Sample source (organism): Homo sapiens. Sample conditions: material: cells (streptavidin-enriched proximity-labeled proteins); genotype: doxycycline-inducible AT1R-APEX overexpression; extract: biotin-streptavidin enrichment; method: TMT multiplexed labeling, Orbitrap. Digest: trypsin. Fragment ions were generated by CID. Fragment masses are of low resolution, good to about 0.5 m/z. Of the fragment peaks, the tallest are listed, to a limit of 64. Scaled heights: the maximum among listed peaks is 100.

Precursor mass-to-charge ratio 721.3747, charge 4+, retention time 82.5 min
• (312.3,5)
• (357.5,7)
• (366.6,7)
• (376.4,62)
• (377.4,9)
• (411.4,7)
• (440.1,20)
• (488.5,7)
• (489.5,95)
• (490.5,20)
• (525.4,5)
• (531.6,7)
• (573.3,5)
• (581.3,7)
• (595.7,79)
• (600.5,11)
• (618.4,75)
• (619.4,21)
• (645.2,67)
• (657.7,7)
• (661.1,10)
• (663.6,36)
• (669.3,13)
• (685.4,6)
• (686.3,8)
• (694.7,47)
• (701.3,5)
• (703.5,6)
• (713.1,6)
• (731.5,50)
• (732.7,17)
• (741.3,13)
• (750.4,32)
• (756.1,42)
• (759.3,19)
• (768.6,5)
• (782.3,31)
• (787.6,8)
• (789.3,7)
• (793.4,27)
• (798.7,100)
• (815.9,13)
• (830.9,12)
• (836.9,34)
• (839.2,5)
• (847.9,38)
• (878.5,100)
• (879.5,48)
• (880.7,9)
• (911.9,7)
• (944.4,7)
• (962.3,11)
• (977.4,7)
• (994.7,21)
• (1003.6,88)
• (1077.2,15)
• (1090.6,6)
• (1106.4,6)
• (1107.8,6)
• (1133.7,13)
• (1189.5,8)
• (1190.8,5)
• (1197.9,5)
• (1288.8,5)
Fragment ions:
376.4	y1 +K[TMT6plex]
489.5	y2 +L
661.1	y9²⁺
741.3	y10²⁺ +C[Carbamidomethyl]
878.5	b6
440.1	b6²⁺
1090.6	b8 +PD
1288.8	b10 +VV
645.2	b10²⁺
782.3	b12²⁺ +NC[Carbamidomethyl]
962.3	b15²⁺ +MQT
1197.9	b19²⁺
595.7	y8²⁺ or b9²⁺
600.5	y3-H2O or b4-H2O
618.4	y3 or b4
731.5	y4 or b5
847.9	y12²⁺ or b13²⁺
1189.5	b9 or y8
377.4	y1 iso1
490.5	y2 iso1
879.5	b6 iso1
Leading candidate: [TMT6plex]-DVSSLFPDVVNC[Carbamidomethyl]MQTDNLELK[TMT6plex]
Confidence: 0.99
Chemical formula: C119[13C]8H206N28[15N]2O41S2
Calculated monoisotopic mass: 2881.4607 Da
Error: +3.1 ppm
Bonds covered: 8 of 20
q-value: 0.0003
Source protein: AP-2 complex subunit beta (AP2B1, P63010)
Measured neutral mass: 2881.470 Da